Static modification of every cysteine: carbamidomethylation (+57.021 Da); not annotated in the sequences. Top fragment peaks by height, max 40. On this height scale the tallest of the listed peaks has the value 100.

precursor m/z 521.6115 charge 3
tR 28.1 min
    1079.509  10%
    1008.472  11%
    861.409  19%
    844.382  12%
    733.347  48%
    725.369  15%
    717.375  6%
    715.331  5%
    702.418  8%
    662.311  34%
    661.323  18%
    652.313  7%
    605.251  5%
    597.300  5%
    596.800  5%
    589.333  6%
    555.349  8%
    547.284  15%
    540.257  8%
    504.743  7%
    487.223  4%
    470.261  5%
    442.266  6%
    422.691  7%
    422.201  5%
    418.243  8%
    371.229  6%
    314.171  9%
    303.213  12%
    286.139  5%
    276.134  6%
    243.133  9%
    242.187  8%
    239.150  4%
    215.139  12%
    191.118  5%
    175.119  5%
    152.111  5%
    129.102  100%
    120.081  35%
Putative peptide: IKELAFQADEDRK
Match confidence: 0.99
Chemical formula: C68H111N19O23 | Theoretical neutral mass: 1561.8100 Da | Mass error: +1.7 ppm | Intensity explained: 91% | Backbone bonds with an ion: 11 of 12 | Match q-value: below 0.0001 | Observed mass: 1561.813 Da
Fragment ions:
m/z 129.102: y1-H2O
m/z 733.347: y6
m/z 120.081: Imm-F
m/z 662.311: y5
m/z 861.409: y7
m/z 661.323: y11^2+
m/z 547.284: y4
m/z 725.369: y12^2+
m/z 303.213: y2
m/z 844.382: y7-NH3
m/z 215.139: int(EL-CO)
m/z 1008.472: y8
m/z 1079.509: y9
m/z 243.133: int(EL)
m/z 314.171: int(ELA)
m/z 418.243: y3
m/z 242.187: b2
m/z 555.349: b5
m/z 702.418: b6
m/z 540.257: y9^2+
m/z 652.313: y11-H2O^2+
m/z 504.743: y8^2+
m/z 422.691: y7-NH3^2+
m/z 371.229: b3
m/z 442.266: int(KELA)
m/z 276.134: int(FQ)
m/z 597.300: y10^2+ 13C
m/z 715.331: y6-H2O
m/z 596.800: y10^2+
m/z 422.201: y7-H2O^2+
m/z 152.111: y2^2+

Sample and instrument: organism=Nasonia vitripennis. Digestion protease: trypsin. Spectrometer: Q Exactive HF.